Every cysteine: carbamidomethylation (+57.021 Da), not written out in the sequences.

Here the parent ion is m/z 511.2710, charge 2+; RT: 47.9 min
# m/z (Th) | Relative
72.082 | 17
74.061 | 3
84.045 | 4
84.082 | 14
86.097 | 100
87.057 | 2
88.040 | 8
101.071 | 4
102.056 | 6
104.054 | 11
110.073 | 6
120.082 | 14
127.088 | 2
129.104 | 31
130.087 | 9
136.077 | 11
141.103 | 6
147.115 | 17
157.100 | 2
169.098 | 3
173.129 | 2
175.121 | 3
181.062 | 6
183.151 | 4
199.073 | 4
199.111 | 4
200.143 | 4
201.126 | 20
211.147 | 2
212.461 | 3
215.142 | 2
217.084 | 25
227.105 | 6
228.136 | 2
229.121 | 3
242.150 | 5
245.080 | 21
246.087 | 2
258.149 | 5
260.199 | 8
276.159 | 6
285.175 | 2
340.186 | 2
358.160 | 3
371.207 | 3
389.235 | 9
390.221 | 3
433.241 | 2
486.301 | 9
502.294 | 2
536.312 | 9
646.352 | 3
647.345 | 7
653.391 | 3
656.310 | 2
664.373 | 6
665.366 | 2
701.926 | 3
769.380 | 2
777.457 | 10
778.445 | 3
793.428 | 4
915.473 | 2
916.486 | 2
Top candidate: DELQFLEK
Assignment confidence: 99%
PTMs: none; Calculated mass: 1020.5128 Da; Intensity explained: 62%; Bond coverage: 6 of 7; Source protein: RNA-splicing ligase RtcB homolog (RTCB, Q9Y3I0); Observed mass: 1020.527 Da; Specificity: one end was not made by the enzyme; Order taken from the database: D1-E2
Ions assigned: 147.115 y1, 276.159 y2, 389.235 y3, 536.312 y4, 664.373 y5, 777.457 y6, 245.080 b2, 358.160 b3, 129.104 y1-H2O, 130.087 y1-NH3, 258.149 y2-H2O, 646.352 y5-H2O, 647.345 y5-NH3, 88.040 a1, 217.084 a2, 84.045 E-H2O immonium, 84.082 K-NH3 immonium, 86.097 L/I immonium, 101.071 Q immonium, 102.056 E immonium, 120.082 F immonium

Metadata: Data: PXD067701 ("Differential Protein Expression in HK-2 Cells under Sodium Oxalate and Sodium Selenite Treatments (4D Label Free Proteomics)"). Sample origin: Homo sapiens. Conditions of this sample: strain: HK-2; material: cells. The sample was digested using trypsin. Fragment spectra were generated by HCD and measured on Q Exactive.